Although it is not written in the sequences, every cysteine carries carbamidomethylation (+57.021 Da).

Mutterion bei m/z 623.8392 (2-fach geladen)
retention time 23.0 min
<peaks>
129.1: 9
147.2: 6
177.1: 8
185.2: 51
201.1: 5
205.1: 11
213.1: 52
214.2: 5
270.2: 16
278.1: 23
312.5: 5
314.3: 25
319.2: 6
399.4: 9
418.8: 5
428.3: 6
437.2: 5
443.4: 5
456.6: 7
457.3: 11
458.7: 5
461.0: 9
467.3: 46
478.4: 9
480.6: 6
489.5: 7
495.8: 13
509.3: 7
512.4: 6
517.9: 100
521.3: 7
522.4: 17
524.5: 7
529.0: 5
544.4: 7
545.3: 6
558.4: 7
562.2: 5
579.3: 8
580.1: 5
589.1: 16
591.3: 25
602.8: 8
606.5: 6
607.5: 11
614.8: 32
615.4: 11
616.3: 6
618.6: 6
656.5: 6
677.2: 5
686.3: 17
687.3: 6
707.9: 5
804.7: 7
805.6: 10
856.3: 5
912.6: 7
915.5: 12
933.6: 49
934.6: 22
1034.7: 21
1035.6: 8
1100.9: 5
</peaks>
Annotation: 517.9 y9²⁺; 213.1 b2; 185.2 a2; 933.6 y8; 467.3 y8²⁺; 614.8 parent-H2O²⁺; 314.3 b3; 278.1 y2; 934.6 y8+i; 1034.7 y9; 522.4 b5-H2O; 915.5 y8-H2O; 129.1 y1-H2O; 478.4 y4; 1035.6 y9+i; 147.2 y1; 606.5 y5; 512.4 a5; 418.8 y7²⁺
Possible sequences:
#1 IVTPETKAEMK: 0.99
Cleavages seen: 7 of 10; Taxon: Methylorubrum extorquens; Stretches of unproven order: I1-V2, E5-T6, A8-E9

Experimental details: The sample analysed here came from Methylorubrum extorquens PA1. Experimental condition: strain: PA1; material: bacterial cells. Proteins were cut into peptides with trypsin. Instrument: Orbitrap Fusion; fragmentation: HCD. Fragment m/z values are accurate only to about 0.5.